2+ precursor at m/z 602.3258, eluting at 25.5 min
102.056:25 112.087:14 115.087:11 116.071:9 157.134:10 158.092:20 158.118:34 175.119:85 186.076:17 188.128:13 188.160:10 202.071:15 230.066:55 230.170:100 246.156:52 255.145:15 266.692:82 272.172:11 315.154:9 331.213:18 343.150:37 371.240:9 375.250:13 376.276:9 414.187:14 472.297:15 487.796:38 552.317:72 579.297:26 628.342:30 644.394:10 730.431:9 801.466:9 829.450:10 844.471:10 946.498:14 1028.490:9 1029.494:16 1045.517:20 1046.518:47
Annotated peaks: y1 = 175.119; y2 = 246.156; b2 = 472.297; b4 = 829.450; y1-NH3 = 158.092; imm. E = 102.056; imm. R-NH3 = 112.087; tag ion = 230.170
Plausible peptides:
* [+229.1629]-LEK[+100.0160]EEAR, 0.85
Modifications: a TMT 6/10/11-plex tag on the N-terminus and succinylation on K3; Theoretical neutral mass: 1202.6346 Da; Precursor error: +2.1 ppm; Backbone bonds with an ion: 4 of 6; Taxon: Mus musculus; Neutral mass: 1202.637 Da

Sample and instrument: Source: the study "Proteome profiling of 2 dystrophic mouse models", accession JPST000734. Sample source (organism): Mus musculus. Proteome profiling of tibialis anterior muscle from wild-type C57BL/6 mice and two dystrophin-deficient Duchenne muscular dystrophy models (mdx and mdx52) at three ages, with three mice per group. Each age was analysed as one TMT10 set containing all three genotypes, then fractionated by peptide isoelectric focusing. The sample: strain: C57BL/6 background; material: tibialis anterior muscle; health: mixed: healthy and Duchenne muscular dystrophy models; multiplexed genotypes: wild type, mdx, mdx52 (3 mice each); fraction: IEF fraction 22. For digestion, trypsin was used. MS instrument: Q Exactive | fragmentation: HCD.